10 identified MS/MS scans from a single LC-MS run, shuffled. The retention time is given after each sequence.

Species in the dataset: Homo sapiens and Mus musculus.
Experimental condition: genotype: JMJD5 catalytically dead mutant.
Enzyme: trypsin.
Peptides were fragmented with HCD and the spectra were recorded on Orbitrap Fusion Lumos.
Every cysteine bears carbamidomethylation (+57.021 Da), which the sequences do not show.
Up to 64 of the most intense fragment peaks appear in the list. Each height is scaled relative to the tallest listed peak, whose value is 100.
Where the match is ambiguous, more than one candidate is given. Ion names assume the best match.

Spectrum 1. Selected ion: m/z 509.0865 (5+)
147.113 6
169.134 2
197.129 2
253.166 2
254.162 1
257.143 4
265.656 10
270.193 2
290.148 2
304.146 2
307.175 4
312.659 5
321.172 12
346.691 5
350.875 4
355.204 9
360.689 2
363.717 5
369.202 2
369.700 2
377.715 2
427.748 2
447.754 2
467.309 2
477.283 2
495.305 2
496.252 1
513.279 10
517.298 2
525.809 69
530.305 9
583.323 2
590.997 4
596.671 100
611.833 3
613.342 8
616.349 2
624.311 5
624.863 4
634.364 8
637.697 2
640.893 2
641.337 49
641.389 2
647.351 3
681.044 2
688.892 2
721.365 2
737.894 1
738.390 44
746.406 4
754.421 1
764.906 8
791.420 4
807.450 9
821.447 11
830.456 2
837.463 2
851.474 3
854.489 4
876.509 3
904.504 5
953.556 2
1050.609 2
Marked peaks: 147.113 [y1 +K], 854.489 [y7], 427.748 [y7²⁺], 953.556 [y8 +V], 477.283 [y8²⁺], 1050.609 [y9 +P], 525.809 [y9²⁺], 350.875 [y9³⁺], 583.323 [y10²⁺ +D], 611.833 [y11²⁺ +G], 647.351 [y12²⁺ +A], 596.671 [y16³⁺], 634.364 [y17³⁺ +L], 270.193 [b2 +LR], 513.279 [b4 +EN], 257.143 [b4²⁺], 641.337 [b5 +Q], 321.172 [b5²⁺], 754.421 [b6 +L], 377.715 [b6²⁺], 851.474 [b7 +P], 624.863 [b10²⁺ +RIQ], 688.892 [b12²⁺ +AG], 746.406 [b13²⁺ +D], 837.463 [y7-NH3], 517.298 [y9-NH3²⁺], 253.166 [b2-NH3], 496.252 [b4-NH3], 624.311 [b5-NH3], 312.659 [b5-NH3²⁺], 369.202 [b6-NH3²⁺], 616.349 [b10-NH3²⁺], 737.894 [b13-NH3²⁺], 613.342 [a5], 169.134 [internal PV-CO], 197.129 [internal PV], 254.162 [internal PR], 495.305 [internal QLPR]
Ranked matches: {"LRENQLPRIQAGDPVARYFGIK": "very strong"}
tR = 40.4 min

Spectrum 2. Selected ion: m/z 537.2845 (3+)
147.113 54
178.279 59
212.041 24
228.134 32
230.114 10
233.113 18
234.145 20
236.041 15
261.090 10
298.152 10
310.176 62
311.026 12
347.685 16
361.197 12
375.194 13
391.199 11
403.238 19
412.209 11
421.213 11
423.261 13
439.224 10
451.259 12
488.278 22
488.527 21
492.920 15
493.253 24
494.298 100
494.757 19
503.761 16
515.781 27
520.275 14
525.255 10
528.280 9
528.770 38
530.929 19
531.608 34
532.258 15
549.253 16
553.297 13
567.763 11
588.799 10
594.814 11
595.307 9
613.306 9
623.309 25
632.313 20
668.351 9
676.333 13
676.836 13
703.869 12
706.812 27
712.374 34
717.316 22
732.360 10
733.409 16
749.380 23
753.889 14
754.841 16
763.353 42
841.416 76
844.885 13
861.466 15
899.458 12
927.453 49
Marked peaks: 147.113 [y1 +K], 234.145 [y2 +S], 733.409 [y7], 861.466 [y8 +Q], 749.380 [b6], 375.194 [b6²⁺], 439.224 [b7²⁺ +Q], 532.258 [b9²⁺ +EG], 588.799 [b10²⁺ +L], 632.313 [b11²⁺ +S], 298.152 [b5-NH3²⁺], 623.309 [b11-H2O²⁺], 531.608 [precursor-NH3³⁺]
Ranked matches: {"NNQRVHQEGLSLSK": "very strong"}
tR = 20.2 min

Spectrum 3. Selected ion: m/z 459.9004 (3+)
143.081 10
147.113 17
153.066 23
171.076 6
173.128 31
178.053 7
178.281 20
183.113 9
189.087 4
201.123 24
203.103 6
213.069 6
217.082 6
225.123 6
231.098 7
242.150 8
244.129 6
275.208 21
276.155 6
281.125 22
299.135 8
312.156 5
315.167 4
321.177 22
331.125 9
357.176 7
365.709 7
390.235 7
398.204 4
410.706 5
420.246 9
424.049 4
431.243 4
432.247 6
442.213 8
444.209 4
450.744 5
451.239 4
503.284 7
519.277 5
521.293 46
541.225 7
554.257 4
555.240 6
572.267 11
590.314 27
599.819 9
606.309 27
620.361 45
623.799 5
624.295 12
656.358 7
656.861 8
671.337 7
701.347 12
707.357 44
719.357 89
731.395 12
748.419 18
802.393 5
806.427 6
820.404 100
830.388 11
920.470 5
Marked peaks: 147.113 [y1 +K], 275.208 [y2 +K], 390.235 [y3 +D], 519.277 [y4 +E], 606.309 [y5 +S], 707.357 [y6 +T], 806.427 [y7 +V], 920.470 [y8 +N], 242.150 [b2 +IQ], 357.176 [b3 +D], 572.267 [b5 +TN], 671.337 [b6 +V], 623.799 [y11-H2O²⁺], 624.295 [y11-NH3²⁺], 225.123 [b2-NH3], 554.257 [b5-H2O], 555.240 [b5-NH3], 315.167 [internal TNV], 331.125 [internal DTN]
Ranked matches: {"IQDTNVTSEDKK": "very strong"}
tR = 14.2 min

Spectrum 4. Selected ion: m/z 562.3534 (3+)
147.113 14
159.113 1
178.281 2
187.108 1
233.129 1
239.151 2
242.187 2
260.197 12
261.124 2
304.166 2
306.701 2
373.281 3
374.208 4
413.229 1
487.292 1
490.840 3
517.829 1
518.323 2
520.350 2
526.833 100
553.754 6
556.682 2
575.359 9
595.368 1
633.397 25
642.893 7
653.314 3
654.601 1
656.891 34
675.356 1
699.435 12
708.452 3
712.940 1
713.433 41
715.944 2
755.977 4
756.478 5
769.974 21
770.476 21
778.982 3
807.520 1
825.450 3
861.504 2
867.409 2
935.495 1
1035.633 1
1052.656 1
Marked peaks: 147.113 [y1 +K], 260.197 [y2 +L], 373.281 [y3 +L], 633.397 [y5 +PY], 861.504 [y7 +LD], 306.701 [b5²⁺], 1052.656 [b9], 526.833 [b9²⁺], 575.359 [b10²⁺ +P], 656.891 [b11²⁺ +Y], 713.433 [b12²⁺ +L], 769.974 [b13²⁺ +L], 242.187 [y2-H2O], 239.151 [b2-NH3], 595.368 [b5-NH3], 708.452 [b6-NH3], 807.520 [b7-NH3], 1035.633 [b9-NH3], 517.829 [b9-H2O²⁺], 518.323 [b9-NH3²⁺], 556.682 [precursor-NH3³⁺], 233.129 [internal PY-CO], 261.124 [internal PY], 374.208 [internal PYL], 487.292 [internal PYLL], 770.476 [b13²⁺ isotope]
Ranked matches: {"VRVTRLVLDPYLLK": "very strong"}
tR = 40.0 min

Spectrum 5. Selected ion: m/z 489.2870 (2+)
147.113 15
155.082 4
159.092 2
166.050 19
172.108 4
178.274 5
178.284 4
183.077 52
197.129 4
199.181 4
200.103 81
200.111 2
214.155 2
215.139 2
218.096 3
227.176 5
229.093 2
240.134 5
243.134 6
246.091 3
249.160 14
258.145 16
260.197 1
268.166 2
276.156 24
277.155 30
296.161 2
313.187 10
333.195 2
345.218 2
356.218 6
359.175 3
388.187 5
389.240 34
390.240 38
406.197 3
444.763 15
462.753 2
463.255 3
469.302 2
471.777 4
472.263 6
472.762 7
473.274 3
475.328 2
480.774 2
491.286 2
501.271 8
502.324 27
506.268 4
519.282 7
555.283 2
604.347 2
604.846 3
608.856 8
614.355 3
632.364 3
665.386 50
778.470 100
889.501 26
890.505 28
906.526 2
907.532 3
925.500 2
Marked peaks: 147.113 [y1 +K], 276.156 [y2 +E], 389.240 [y3 +L], 502.324 [y4 +L], 665.386 [y5 +Y], 333.195 [y5²⁺], 778.470 [y6 +L], 906.526 [y7 +Q], 200.103 [b2 +AQ], 313.187 [b3 +L], 258.145 [y2-H2O], 889.501 [y7-NH3], 444.763 [y7-H2O²⁺], 183.077 [b2-NH3], 296.161 [b3-NH3], 172.108 [a2], 480.774 [precursor-NH3²⁺], 199.181 [internal LL-CO], 215.139 [internal LE-CO], 227.176 [internal LL], 243.134 [internal LE], 249.160 [internal LY-CO], 277.155 [internal LY], 356.218 [internal LLE], 390.240 [internal LYL], 519.282 [internal YLLE], 890.505 [y7-NH3 isotope]
Ranked matches: {"AQLYLLEK": "very strong"}
tR = 34.7 min

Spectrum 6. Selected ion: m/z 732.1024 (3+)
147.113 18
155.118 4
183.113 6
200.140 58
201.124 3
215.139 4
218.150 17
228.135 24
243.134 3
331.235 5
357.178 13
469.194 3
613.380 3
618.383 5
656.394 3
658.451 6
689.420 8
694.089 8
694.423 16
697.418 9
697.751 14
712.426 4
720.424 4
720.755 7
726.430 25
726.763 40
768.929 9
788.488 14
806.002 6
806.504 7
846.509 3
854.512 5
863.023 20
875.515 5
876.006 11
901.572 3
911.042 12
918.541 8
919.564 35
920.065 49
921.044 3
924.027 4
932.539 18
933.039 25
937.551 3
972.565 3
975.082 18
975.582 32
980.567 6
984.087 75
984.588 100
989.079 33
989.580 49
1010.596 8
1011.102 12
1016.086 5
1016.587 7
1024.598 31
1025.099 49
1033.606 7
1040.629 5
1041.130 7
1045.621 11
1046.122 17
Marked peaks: 147.113 [y1 +K], 218.150 [y2 +A], 331.235 [y3 +L], 658.451 [y6 +LTI], 806.002 [y14²⁺], 863.023 [y15²⁺ +N], 919.564 [y16²⁺ +L], 613.380 [y16³⁺], 984.087 [y17²⁺ +E], 656.394 [y17³⁺], 1040.629 [y18²⁺ +L], 694.089 [y18³⁺], 228.135 [b2 +NL], 357.178 [b3 +E], 768.929 [b13²⁺], 932.539 [b16²⁺ +LTI], 989.079 [b17²⁺ +L], 1024.598 [b18²⁺ +A], 201.124 [y2-NH3], 854.512 [y15-NH3²⁺], 975.082 [y17-H2O²⁺], 975.582 [y17-NH3²⁺], 924.027 [b16-NH3²⁺], 1016.086 [b18-NH3²⁺], 200.140 [a2], 726.430 [precursor-NH3³⁺], 215.139 [internal LT], 243.134 [internal LE], 694.423 [y18³⁺ isotope], 726.763 [precursor-NH3³⁺ isotope], 806.504 [y14²⁺ isotope], 920.065 [y16²⁺ isotope], 933.039 [b16²⁺ isotope], 984.588 [y17²⁺ isotope], 989.580 [b17²⁺ isotope], 1016.587 [b18-NH3²⁺ isotope], 1025.099 [b18²⁺ isotope], 1041.130 [y18²⁺ isotope]
Ranked matches: {"NLELNGLILRERDLTILAK": "very strong"}
tR = 46.5 min

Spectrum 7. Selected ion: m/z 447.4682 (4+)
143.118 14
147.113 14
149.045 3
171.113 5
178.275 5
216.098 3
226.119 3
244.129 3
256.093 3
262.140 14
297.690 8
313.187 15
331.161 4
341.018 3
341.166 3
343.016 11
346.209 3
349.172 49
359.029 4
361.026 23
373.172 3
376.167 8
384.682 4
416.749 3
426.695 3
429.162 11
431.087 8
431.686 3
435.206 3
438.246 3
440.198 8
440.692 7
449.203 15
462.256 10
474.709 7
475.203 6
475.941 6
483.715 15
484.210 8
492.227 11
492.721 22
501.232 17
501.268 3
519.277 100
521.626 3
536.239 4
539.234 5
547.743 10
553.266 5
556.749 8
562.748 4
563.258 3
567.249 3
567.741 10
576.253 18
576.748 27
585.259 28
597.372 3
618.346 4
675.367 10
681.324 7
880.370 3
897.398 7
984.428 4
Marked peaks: 147.113 [y1 +K], 262.140 [y2 +D], 349.172 [y3 +S], 462.256 [y4 +L], 519.277 [y5 +G], 618.346 [y6 +V], 675.367 [y7 +G], 553.266 [b4], 681.324 [b5 +Q], 341.166 [b5²⁺], 384.682 [b6²⁺ +S], 897.398 [b7 +E], 449.203 [b7²⁺], 984.428 [b8 +S], 492.721 [b8²⁺], 556.749 [b9²⁺ +Q], 585.259 [b10²⁺ +G], 244.129 [y2-H2O], 331.161 [y3-H2O], 501.268 [y5-H2O], 536.239 [b4-NH3], 376.167 [b6-NH3²⁺], 880.370 [b7-NH3], 440.198 [b7-H2O²⁺], 440.692 [b7-NH3²⁺], 483.715 [b8-H2O²⁺], 484.210 [b8-NH3²⁺], 547.743 [b9-H2O²⁺], 576.253 [b10-H2O²⁺], 576.748 [b10-NH3²⁺], 143.118 [internal GL-CO], 171.113 [internal GL], 216.098 [internal QS], 373.172 [internal GLSD]
Ranked matches: {"QMRHQSESQGVGLSDK": "very strong"}
tR = 17.0 min

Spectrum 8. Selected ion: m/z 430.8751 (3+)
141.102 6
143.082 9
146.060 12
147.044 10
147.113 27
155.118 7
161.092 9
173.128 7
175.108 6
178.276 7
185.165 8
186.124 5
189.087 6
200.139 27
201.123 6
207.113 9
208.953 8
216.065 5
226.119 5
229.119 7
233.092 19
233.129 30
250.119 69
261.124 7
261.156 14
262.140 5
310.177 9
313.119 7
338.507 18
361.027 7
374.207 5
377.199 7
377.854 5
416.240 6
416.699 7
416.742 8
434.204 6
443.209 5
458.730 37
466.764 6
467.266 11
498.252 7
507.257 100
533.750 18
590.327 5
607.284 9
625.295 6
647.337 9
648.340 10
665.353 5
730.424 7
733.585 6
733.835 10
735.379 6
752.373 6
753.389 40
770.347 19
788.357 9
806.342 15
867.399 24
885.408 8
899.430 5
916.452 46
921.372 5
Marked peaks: 147.113 [y1 +K], 262.140 [y2 +D], 590.327 [y5 +RTA], 753.389 [y6 +Y], 377.199 [y6²⁺], 916.452 [y7 +Y], 458.730 [y7²⁺], 507.257 [y8²⁺ +P], 338.507 [y8³⁺], 735.379 [y6-H2O], 899.430 [y7-NH3], 498.252 [y8-H2O²⁺], 250.119 [a2], 233.129 [internal YP-CO], 261.124 [internal YP], 752.373 [internal PYYRTA]
Ranked matches: {"NYPYYRTADK": "very strong"}
tR = 21.3 min

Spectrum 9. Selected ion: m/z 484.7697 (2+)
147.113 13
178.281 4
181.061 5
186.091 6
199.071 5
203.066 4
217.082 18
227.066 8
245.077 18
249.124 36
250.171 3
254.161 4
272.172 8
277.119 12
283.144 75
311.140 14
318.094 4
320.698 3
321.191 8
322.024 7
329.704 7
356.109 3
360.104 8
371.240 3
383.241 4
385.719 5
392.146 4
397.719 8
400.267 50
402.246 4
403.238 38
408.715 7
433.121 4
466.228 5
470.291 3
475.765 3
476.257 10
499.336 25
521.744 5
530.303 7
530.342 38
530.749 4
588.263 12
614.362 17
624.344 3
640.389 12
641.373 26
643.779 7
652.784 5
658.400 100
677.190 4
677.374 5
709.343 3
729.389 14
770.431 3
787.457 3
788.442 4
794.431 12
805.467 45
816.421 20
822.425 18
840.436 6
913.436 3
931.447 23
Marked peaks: 147.113 [y1 +K], 530.342 [y5], 658.400 [y6 +Q], 329.704 [y6²⁺], 805.467 [y7 +F], 403.238 [y7²⁺], 311.140 [b2 +YF], 709.343 [b6], 822.425 [b7 +L], 641.373 [y6-NH3], 321.191 [y6-NH3²⁺], 788.442 [y7-NH3], 283.144 [a2], 794.431 [a7], 475.765 [precursor-H2O²⁺], 476.257 [precursor-NH3²⁺]
Ranked matches: {"YFQGRGLK": "very strong"}
Probably co-isolated: FEDEDSDDVPRK, 3+, precursor 484.55. Ions: 277.119 [b2], 392.146 [b3], 400.267 [y3], 499.336 [y4], 614.362 [y5], 729.389 [y6], 816.421 [y7], 931.447 [y8]
tR = 20.3 min

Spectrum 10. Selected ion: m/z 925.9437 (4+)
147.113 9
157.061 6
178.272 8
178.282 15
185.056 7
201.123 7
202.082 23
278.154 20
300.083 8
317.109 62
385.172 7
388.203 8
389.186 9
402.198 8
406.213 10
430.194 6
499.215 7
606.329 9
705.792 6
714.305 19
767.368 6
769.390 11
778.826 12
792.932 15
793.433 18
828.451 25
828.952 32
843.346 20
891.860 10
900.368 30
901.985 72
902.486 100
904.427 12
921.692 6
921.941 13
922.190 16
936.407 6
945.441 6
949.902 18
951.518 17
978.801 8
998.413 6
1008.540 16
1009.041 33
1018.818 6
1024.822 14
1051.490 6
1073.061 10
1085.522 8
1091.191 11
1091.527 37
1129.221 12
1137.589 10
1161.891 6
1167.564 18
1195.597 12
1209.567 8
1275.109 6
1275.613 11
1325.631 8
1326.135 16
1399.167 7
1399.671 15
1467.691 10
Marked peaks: 147.113 [y1 +K], 278.154 [y2 +M], 406.213 [y3 +Q], 606.329 [y5 +SL], 769.390 [y6 +Y], 792.932 [y14²⁺], 828.451 [y15²⁺ +A], 901.985 [y16²⁺ +F], 951.518 [y17²⁺ +V], 1008.540 [y18²⁺ +N], 1073.061 [y19²⁺ +E], 1137.589 [y20²⁺ +E], 1275.109 [y22²⁺ +CD], 1325.631 [y23²⁺ +T], 1399.167 [y24²⁺ +F], 1467.691 [y25²⁺ +H], 978.801 [y25³⁺], 1091.191 [y28³⁺ +SIH], 202.082 [b2 +SN], 317.109 [b3 +D], 430.194 [b4 +I], 767.368 [b7 +SIH], 904.427 [b8 +H], 1051.490 [b9 +F], 714.305 [b12²⁺ +TCD], 778.826 [b13²⁺ +E], 843.346 [b14²⁺ +E], 900.368 [b15²⁺ +N], 949.902 [b16²⁺ +V], 388.203 [y3-H2O], 389.186 [y3-NH3], 185.056 [b2-NH3], 300.083 [b3-NH3], 499.215 [b5-H2O], 705.792 [b12-NH3²⁺], 891.860 [b15-NH3²⁺], 402.198 [a4], 921.692 [precursor-NH3⁴⁺], 201.123 [internal IS], 793.433 [y14²⁺ isotope], 828.952 [y15²⁺ isotope], 902.486 [y16²⁺ isotope], 921.941 [precursor-NH3⁴⁺ isotope], 922.190 [precursor-NH3⁴⁺ 2nd isotope], 1009.041 [y18²⁺ isotope], 1091.527 [y28³⁺ isotope], 1275.613 [y22²⁺ isotope], 1326.135 [y23²⁺ isotope], 1399.671 [y24²⁺ isotope]
Ranked matches: {"SNDISIHHFTCDEENVFAAVGRGLYVYSLQMK": "very strong"}
tR = 52.8 min